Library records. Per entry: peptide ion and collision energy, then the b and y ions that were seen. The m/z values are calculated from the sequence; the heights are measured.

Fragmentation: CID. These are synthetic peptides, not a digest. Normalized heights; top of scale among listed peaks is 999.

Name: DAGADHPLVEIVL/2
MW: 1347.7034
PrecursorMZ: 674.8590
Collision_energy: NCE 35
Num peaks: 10
231.170 40 y2
473.297 20 y4
503.235 20 b10++
559.777 480 b11++
581.827 10 y11++
609.312 999 b12++
876.421 50 b9
1005.464 90 b10
1118.548 230 b11
1217.616 10 b12

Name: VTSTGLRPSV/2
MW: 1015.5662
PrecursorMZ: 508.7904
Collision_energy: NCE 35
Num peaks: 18
201.123 290 b2
205.118 30 y2
302.171 599 y3
389.203 60 b4
406.735 20 b8++
408.732 190 y8++
446.225 70 b5
450.251 120 b9++
458.272 330 y4
459.256 170 y9++
559.309 90 b6
571.356 240 y5
628.378 460 y6
715.410 759 b7
729.425 200 y7
816.457 999 y8
899.495 20 b9
917.505 60 y9

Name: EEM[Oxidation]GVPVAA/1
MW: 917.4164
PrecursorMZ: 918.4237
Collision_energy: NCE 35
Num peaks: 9
357.213 759 y4
406.128 20 b3
463.149 20 b4
513.303 10 y6
562.218 999 b5
659.271 20 b6
660.339 50 y7
758.339 649 b7
829.376 549 b8

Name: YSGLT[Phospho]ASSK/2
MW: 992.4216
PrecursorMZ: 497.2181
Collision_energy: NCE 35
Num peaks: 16
147.113 10 y1
234.145 70 y2
251.103 460 b2
308.124 40 b3
321.177 100 y3
372.170 50 y7++
392.214 150 y4
415.686 80 y8++
421.208 100 b4
573.228 200 y5
602.222 20 b5
673.259 20 b6
686.312 60 y6
743.333 999 y7
760.291 10 b7
830.366 250 y8

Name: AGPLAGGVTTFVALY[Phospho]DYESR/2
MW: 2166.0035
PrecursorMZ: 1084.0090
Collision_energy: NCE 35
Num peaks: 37
339.203 10 b4
391.194 30 y3
410.240 120 b5
467.261 50 b6
524.283 50 b7
554.257 150 y4
623.351 310 b8
669.284 180 y5
722.313 20 y11++
724.399 100 b9
822.371 20 y13++
825.446 150 b10
879.393 60 y15++
912.313 559 y6
914.911 110 y16++
971.453 50 y17++
972.515 220 b11
1019.980 529 y18++
1025.398 619 y7
1048.490 160 y19++
1071.583 420 b12
1096.435 999 y8
1142.620 170 b13
1195.503 609 y9
1255.704 160 b14
1342.572 410 y10
1443.619 420 y11
1498.734 190 b15
1544.667 819 y12
1613.761 60 b16
1643.735 80 y13
1700.757 160 y14
1757.778 390 y15
1776.824 30 b17
1828.815 90 y16
1905.867 60 b18
1992.899 20 b19

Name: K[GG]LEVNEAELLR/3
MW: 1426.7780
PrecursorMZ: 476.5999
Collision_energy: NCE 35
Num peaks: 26
175.119 90 y1
201.147 50 y3++
265.668 70 y4++
288.203 250 y2
301.187 170 y5++
349.695 90 b5++
356.229 90 b2
365.708 40 y6++
401.287 519 y3
414.217 589 b6++
422.730 80 y7++
449.735 999 b7++
485.272 60 b3
514.256 380 b8++
530.330 989 y4
536.785 40 y9++
570.798 190 b9++
584.340 140 b4
593.327 260 y10++
601.367 420 y5
627.340 140 b10++
698.383 70 b5
730.409 60 y6
827.426 130 b6
898.463 30 b7
1027.505 10 b8

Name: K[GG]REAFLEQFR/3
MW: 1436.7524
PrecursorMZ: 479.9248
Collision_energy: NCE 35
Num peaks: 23
175.119 50 y1
225.627 20 y3++
290.148 50 y4++
300.167 50 b4++
322.187 110 y2
346.690 260 y5++
373.701 380 b5++
399.246 80 b2
420.224 60 y6++
430.243 999 b6++
450.246 350 y3
455.743 110 y7++
494.764 210 b7++
528.289 30 b3
558.793 150 b8++
579.289 809 y4
598.315 20 y9++
599.326 120 b4
632.328 70 b9++
692.373 260 y5
746.394 190 b5
839.441 10 y6
859.478 50 b6

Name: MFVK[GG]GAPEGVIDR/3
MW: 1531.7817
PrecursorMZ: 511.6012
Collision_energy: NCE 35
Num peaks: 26
175.119 10 y1
251.653 150 y4++
279.116 130 b2
280.164 20 y5++
290.146 20 y2
310.665 20 b4++
374.694 90 b6++
378.185 60 b3
393.211 999 y7++
403.230 150 y3
423.221 30 b7++
428.730 40 y8++
457.241 50 y9++
487.742 100 b8++
502.298 100 y4
559.320 200 y5
565.787 70 b10++
578.309 160 y10++
620.322 60 b4
627.844 769 y11++
677.344 10 b5
688.362 50 y6
701.378 160 y12++
748.381 300 b6
785.415 110 y7
913.474 30 y9

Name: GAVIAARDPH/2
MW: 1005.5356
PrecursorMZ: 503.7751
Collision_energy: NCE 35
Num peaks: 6
156.077 30 y1
228.134 10 b3
253.130 330 y2
595.295 20 y5
666.332 30 y6
754.421 999 b8